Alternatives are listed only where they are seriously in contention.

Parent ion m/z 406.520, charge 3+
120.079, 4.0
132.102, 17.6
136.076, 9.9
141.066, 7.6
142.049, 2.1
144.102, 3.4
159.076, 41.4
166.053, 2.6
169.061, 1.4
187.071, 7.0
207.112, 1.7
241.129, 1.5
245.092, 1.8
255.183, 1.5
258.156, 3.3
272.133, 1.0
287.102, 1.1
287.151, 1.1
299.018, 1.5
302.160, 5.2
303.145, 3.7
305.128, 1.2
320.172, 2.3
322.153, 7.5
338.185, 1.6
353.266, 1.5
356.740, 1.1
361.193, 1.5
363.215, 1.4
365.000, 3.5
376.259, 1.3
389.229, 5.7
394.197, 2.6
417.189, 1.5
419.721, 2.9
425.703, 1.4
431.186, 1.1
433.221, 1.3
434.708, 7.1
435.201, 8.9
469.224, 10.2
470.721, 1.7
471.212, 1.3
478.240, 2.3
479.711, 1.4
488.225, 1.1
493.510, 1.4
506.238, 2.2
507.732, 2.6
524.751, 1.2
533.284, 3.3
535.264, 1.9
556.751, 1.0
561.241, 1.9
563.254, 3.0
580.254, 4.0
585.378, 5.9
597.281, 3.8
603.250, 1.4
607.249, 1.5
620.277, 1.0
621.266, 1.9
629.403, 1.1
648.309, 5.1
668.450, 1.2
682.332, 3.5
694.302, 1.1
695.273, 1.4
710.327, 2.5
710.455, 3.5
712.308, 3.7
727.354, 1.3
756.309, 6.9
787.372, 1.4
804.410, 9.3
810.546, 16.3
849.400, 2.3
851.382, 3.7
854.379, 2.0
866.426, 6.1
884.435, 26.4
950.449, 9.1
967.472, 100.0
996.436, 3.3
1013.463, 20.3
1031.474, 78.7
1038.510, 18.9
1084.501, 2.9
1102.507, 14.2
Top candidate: DAYRDQFRM[Oxidation] [99%]
Modifications: oxidation on M9
Chemical formula: C51H76N16O17S
Monoisotopic mass: 1216.5295 Da
Share of listed intensity explained: 68%
Source protein: A-kinase anchor protein 8-like (AKAP8L, Q9ULX6)
Order taken from the database: none
Peak annotations:
m/z 967.472: y7-CH4SO
m/z 1031.474: y7
m/z 159.076: a2
m/z 1013.463: y7-H2O
m/z 1038.510: y8-CH4SO
m/z 1102.507: y8
m/z 469.224: y3
m/z 136.076: immonium Y
m/z 804.410: y6-CH4SO
m/z 435.201: internal YRD
m/z 322.153: y2
m/z 434.708: y6^2
m/z 187.071: b2
m/z 648.309: y5-CH4SO
m/z 120.079: immonium F
m/z 580.254: y4-NH3
m/z 597.281: y4
m/z 712.308: y5
m/z 851.382: y6-NH3
m/z 533.284: y4-CH4SO
m/z 258.156: y2-CH4SO
m/z 563.254: internal YRDQ
m/z 1084.501: y8-H2O
m/z 166.053: y1
m/z 507.732: y7-NH3^2
m/z 478.240: a4
m/z 320.172: internal YR
m/z 506.238: b4
m/z 621.266: b5
m/z 695.273: y5-NH3
m/z 425.703: y6-H2O^2
m/z 603.250: b5-H2O
m/z 169.061: b2-H2O
m/z 305.128: y2-NH3
m/z 694.302: y5-H2O
m/z 488.225: b4-H2O
m/z 272.133: internal RD

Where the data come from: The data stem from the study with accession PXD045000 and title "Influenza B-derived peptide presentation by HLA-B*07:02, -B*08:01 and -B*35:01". Organism of origin: Homo sapiens. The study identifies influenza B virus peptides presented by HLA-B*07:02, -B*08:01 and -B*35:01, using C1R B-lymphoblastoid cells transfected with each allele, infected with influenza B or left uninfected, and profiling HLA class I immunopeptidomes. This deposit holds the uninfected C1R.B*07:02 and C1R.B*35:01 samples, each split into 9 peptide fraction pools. Recorded for this sample: strain: C1R.B*35:01; material: B-lymphoblastoid cells; genotype: transfected with HLA-B*35:01; treatment: uninfected; extract: HLA class I peptides immunopurified with W6/32 antibody; fraction: pool 6. The peptides were analyzed without enzymatic digestion. The mass spectrometer used for acquisition was Q Exactive.